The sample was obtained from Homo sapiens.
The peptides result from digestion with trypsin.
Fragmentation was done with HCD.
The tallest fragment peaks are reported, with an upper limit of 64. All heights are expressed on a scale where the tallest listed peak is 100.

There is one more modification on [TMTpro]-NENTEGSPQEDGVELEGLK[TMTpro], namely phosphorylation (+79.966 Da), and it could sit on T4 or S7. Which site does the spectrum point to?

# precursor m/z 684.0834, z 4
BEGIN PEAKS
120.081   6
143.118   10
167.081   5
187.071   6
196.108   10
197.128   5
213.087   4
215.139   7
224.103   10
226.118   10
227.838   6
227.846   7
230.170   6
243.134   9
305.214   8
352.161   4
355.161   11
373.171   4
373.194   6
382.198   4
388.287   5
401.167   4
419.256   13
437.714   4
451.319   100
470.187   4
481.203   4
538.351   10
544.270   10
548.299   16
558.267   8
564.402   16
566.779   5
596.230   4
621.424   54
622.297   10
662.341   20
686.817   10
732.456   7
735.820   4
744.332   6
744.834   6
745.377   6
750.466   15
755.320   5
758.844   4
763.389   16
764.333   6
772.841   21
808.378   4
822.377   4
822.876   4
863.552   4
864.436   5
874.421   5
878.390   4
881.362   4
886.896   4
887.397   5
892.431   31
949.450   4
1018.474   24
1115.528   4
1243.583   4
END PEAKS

S7 bears the modification, and the peptide is [TMTpro]-NENTEGS[Phospho]PQEDGVELEGLK[TMTpro]. A fit to b4 at 763.389, b5 at 892.431 and b6 at 949.450 is obtained with S7 and not with T4.

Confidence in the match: secure, 99%
Marked peaks: 451.319 is y1; 564.402 is y2; 621.424 is y3; 750.466 is y4; 863.552 is y5; 419.256 is b1; 548.299 is b2; 662.341 is b3; 763.389 is b4; 892.431 is b5; 949.450 is b6; 732.456 is y4-H2O; 745.377 is b4-H2O; 874.421 is b5-H2O; 1018.474 is b7-H3PO4; 1115.528 is b8-H3PO4; 1243.583 is b9-H3PO4; 864.436 is a5; 187.071 is internal-EG; 215.139 is internal-EL-CO; 226.118 is internal-PQ; 243.134 is internal-EL; 355.161 is internal-PQE; 401.167 is internal-EDGV; 470.187 is internal-PQED; 305.214 is intact tag